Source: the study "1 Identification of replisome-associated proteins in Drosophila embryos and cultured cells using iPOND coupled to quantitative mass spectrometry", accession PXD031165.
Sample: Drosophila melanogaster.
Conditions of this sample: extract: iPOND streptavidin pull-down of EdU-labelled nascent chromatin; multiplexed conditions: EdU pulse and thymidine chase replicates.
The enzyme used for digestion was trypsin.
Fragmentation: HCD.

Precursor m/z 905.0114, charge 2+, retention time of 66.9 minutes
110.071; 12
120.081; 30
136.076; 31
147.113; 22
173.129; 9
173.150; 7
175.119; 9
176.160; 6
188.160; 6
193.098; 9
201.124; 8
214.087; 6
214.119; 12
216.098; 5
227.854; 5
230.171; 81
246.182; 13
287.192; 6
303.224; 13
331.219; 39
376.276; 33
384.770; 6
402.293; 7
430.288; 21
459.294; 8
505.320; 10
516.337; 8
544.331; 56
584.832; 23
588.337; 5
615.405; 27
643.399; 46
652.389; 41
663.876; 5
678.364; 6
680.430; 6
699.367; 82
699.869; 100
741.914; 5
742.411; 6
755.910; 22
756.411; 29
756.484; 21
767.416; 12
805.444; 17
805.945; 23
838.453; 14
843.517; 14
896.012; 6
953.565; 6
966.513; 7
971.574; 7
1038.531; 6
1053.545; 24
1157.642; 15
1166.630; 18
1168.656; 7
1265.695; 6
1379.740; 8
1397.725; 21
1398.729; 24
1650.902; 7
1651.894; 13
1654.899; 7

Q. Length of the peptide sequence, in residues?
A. The peptide is 12 residues long.

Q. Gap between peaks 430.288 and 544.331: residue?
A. Observed 114.043, residue mass 114.043, matched to asparagine (N).

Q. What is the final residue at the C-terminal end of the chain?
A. Lysine, symbol K.

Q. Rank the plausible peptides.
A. [TMT6plex]-TVNVISQADFEK[TMT6plex]
How sure: high, 99%

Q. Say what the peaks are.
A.
120.08  imm. F
230.17  cleaved tag
303.22  a1
331.22  b1
376.28  y1
402.29  a2
430.29  b2
505.32  y2
516.34  a3
544.33  b3
615.41  a4
643.40  b4
652.39  y3
756.48  b5
767.42  y4
838.45  y5
843.52  b6
896.01  precursor-H2O++
953.57  b7-H2O
966.51  y6
971.57  b7
1053.55  y7
1157.64  b9
1166.63  y8
1265.70  y9
1379.74  y10

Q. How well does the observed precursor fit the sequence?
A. theoretical_mz=905.0116; error=-0.2 ppm.

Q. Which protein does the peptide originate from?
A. La-related protein 1 (larp, Q9VAW5), residues 1194 to 1205; it is shared, with other genes numbering 1.

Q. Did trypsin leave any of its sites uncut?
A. Missed cleavages: none.